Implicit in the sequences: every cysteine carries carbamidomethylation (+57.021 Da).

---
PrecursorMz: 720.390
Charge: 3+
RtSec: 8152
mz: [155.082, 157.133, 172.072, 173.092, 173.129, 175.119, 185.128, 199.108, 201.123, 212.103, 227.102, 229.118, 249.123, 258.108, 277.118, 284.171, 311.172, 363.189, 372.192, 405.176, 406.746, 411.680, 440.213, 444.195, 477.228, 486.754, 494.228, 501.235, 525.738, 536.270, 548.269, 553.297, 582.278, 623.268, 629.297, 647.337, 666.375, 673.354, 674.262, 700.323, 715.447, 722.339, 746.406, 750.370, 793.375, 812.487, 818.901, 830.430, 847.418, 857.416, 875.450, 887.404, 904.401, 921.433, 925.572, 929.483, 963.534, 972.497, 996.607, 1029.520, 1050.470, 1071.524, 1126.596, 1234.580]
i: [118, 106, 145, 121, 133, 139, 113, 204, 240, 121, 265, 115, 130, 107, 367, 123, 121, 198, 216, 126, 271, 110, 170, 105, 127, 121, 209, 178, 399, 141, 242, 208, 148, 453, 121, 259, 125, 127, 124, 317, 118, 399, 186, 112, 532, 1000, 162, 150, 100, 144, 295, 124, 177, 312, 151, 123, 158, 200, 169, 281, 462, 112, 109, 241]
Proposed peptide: YPFYHNVEIALPNVELLK
Chance of being right: 90%
Close rivals: none in contention
Modified residues: none
Elemental formula: C104H155N23O27
Share of listed intensity explained: 30%
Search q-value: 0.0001
Protein match: Glycosyltransferase family 1 protein (aq_572, O66840)
Protein positions: 59-76
Taxon: Aquifex aeolicus
Measured neutral mass: 2158.148 Da
Order not fixed by the main ion series: Y1-N6, P12-K18
Matched peaks: 812.487 y7; 1050.470 b8; 525.738 b8++; 921.433 b7; 406.746 y7++; 1234.580 b10; 553.297 int PNVEL; 904.401 b7-NH3; 440.213 int PNVE; 996.607 y9; 925.572 y8; 582.278 b9++; 311.172 int PNV; 411.680 b6++
Further peaks fit a co-eluting peptide: FTM(ox)FMPSFQGPEVVASAGDK [z=3] - 249.123 b2; 477.228 y5; 548.269 y6; 647.337 y7; 746.406 y8; 875.450 y9; 972.497 y10; 1029.520 y11

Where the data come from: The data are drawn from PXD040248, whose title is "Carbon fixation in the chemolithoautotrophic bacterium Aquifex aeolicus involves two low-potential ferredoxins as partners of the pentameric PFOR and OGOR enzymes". The sample originates from Aquifex aeolicus. Sample conditions: strain: VF5; material: cells; medium: SME mineral medium with thiosulfate under H2/CO2; time: late exponential phase; extract: total protein extract (5% SDS), S-Trap digestion. Cleaved with trypsin. The fragmentation method was HCD, and the measurements were made on Q Exactive.